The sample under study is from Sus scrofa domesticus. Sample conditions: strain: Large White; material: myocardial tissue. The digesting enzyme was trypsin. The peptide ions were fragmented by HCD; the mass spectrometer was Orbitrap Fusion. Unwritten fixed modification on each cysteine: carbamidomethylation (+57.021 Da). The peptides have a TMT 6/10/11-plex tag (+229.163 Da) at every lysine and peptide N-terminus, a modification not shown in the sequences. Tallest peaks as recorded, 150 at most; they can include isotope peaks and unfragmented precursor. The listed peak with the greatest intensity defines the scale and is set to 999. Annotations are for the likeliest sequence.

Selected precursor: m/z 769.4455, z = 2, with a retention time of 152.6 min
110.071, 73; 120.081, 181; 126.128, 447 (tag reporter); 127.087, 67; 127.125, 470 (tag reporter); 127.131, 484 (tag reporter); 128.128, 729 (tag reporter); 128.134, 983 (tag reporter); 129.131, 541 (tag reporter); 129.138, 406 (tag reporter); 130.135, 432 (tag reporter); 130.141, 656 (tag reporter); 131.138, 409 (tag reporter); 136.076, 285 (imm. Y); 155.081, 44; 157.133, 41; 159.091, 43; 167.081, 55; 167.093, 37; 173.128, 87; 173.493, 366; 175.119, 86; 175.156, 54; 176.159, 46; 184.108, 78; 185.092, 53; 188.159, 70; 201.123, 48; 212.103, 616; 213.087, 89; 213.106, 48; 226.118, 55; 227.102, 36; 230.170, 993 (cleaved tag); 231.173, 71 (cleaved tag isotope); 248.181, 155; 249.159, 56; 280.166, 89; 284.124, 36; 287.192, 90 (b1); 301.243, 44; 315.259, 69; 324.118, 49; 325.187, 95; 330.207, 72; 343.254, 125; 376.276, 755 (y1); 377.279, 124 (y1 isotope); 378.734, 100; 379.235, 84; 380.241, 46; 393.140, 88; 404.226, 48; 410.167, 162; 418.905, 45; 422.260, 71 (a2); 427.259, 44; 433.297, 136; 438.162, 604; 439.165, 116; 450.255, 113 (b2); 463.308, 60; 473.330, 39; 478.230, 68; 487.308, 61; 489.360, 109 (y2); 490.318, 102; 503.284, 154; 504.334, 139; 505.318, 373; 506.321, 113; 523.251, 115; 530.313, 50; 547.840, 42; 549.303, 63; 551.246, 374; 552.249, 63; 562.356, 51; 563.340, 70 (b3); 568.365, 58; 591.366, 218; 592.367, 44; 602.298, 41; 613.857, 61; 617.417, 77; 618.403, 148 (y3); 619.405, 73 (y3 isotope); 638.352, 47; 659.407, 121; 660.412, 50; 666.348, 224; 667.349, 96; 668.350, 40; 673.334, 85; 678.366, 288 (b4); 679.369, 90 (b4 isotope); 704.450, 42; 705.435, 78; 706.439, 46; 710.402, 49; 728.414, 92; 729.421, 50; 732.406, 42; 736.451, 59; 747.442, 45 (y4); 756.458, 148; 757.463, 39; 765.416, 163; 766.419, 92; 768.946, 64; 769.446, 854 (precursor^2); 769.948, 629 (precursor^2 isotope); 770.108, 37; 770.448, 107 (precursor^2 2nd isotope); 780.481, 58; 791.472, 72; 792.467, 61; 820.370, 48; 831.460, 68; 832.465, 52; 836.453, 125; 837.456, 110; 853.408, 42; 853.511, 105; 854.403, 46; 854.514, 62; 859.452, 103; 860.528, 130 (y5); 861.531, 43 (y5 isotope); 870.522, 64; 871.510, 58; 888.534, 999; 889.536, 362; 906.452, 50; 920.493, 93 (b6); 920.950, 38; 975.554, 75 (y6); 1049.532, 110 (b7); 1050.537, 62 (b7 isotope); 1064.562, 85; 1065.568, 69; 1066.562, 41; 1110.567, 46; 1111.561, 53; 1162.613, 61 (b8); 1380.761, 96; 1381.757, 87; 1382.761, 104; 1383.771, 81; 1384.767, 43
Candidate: GYIDLEELK
Probability: 0.99
Modified residues: only the fixed ones | Elemental formula: C65[13C]8H118N12[15N]2O21 | Theoretical neutral mass: 1536.8805 Da | Bonds covered: 8 of 8 | Protein's organism: Sus scrofa | Neutral mass: 1536.876 Da | Cleavage: one end was not made by the enzyme | Order not fixed by the main ion series: none